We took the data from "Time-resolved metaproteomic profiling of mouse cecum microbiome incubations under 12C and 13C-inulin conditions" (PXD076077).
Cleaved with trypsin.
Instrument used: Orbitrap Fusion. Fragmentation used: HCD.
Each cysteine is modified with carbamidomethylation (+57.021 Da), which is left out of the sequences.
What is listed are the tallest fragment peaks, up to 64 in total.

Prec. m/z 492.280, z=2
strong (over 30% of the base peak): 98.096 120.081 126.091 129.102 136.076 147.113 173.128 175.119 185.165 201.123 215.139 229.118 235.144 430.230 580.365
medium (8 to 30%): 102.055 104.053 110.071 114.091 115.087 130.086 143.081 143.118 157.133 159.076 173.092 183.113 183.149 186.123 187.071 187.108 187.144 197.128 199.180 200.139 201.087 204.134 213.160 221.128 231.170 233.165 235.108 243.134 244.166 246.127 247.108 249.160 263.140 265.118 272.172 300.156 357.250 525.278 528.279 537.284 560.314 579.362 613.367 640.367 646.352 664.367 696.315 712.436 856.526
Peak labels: 175.119 = y1 +R; 272.172 = y2 +P; 613.367 = y5 +DLI; 712.436 = y6 +V; 143.081 = b2 +AA; 115.087 = a2; 102.055 = immonium E
Proposed sequence: AAEVDLIPR, 0.50; else AAEVDIIPR, 0.25
The sequence fits with Ile and with Leu.
Precursor neutral mass: 982.545 Da